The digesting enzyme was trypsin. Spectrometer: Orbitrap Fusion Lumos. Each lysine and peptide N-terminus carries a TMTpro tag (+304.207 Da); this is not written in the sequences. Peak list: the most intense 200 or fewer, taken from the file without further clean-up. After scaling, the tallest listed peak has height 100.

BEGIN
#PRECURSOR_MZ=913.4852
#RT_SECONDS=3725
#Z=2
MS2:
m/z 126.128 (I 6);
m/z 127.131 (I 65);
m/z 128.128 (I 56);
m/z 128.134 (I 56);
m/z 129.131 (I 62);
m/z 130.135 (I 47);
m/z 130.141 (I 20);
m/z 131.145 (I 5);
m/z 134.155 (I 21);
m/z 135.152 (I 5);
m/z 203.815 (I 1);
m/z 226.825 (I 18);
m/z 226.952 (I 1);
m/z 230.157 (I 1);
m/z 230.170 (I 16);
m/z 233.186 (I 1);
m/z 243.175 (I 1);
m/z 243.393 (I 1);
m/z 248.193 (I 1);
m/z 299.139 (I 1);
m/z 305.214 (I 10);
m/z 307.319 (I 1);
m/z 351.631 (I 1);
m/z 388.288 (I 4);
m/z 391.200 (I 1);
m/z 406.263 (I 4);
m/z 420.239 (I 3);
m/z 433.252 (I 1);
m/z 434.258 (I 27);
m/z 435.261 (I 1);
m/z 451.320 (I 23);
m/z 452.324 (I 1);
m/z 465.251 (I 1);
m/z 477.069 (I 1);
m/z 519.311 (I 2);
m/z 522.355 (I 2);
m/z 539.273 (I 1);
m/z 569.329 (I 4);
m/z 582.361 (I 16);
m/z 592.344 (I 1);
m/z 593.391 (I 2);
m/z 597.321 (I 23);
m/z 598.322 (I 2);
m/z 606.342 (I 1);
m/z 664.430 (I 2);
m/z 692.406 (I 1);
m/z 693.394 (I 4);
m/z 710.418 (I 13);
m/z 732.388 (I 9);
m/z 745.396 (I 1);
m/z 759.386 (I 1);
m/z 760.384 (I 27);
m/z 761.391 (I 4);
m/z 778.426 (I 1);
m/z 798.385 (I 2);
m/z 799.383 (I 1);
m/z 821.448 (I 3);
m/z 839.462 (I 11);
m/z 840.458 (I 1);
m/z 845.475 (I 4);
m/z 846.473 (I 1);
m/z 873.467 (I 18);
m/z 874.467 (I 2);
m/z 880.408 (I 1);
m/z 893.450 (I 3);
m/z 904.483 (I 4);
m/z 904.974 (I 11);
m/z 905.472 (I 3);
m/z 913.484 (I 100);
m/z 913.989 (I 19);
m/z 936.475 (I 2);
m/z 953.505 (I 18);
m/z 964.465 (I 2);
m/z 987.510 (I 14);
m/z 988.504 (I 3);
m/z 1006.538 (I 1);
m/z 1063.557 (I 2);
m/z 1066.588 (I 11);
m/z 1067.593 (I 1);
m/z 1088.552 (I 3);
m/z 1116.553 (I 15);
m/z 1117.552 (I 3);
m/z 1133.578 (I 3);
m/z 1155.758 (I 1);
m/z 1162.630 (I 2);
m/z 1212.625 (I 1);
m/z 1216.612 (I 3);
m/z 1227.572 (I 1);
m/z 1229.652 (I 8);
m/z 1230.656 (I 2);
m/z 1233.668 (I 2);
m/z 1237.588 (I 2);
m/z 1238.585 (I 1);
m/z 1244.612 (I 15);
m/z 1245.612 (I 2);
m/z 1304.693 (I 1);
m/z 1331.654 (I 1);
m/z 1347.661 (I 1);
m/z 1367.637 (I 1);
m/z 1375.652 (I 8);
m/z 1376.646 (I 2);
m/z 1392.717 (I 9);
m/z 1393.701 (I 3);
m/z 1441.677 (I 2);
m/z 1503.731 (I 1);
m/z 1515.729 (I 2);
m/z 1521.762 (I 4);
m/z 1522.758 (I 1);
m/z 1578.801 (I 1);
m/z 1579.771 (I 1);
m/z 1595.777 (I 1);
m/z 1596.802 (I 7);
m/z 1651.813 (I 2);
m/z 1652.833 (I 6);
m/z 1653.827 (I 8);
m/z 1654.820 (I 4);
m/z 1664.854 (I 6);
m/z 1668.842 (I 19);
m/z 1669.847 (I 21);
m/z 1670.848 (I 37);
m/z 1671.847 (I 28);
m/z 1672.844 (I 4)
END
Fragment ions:
reporter 126.128
reporter 127.131
reporter 128.128
reporter 128.134
reporter 129.131
reporter 130.135
reporter 130.141
reporter 131.145
reporter 134.155
reporter 135.152
tag ion 305.214
internal-YLN 391.200
a1 406.263
y4^2 420.239
b1 434.258
b1+i 435.261
y1 451.320
y1+i 452.324
a2 569.329
y2 582.361
b2 597.321
b2+i 598.322
y3-H2O 692.406
y3-NH3 693.394
y3 710.418
a3 732.388
b3 760.384
b3+i 761.391
y4-H2O 821.448
y4 839.462
y4+i 840.458
a4 845.475
a4+i 846.473
b4 873.467
b4+i 874.467
precursor-H2O^2 904.483
precursor-NH3^2 904.974
precursor-NH3^2+i 905.472
precursor^2 913.484
precursor^2+i 913.989
y5-NH3 936.475
y5 953.505
b5 987.510
y6 1066.588
y6+i 1067.593
a6 1088.552
b6 1116.553
b6+i 1117.552
y7-NH3 1212.625
a7 1216.612
y7 1229.652
y7+i 1230.656
b7 1244.612
b7+i 1245.612
a8 1347.661
b8 1375.652
b8+i 1376.646
y8 1392.717
Proposed sequence: EYYLNEQMK
Certainty: 0.99
Theoretical neutral mass: 1824.9577 Da
Precursor error: -1.0 ppm
Matched intensity: 76%
Measured neutral mass: 1824.956 Da
Residues whose order the peaks leave open: none
Another precursor seems to contribute: DVSATDLGVAAAK (2+, m/z 913.53): b2 519.311, y2 522.355, y3 593.391, b3 606.342, y4 664.430, b5 778.426, b6 893.450, b7 1006.538, b8 1063.557, b9 1162.630, b10 1233.668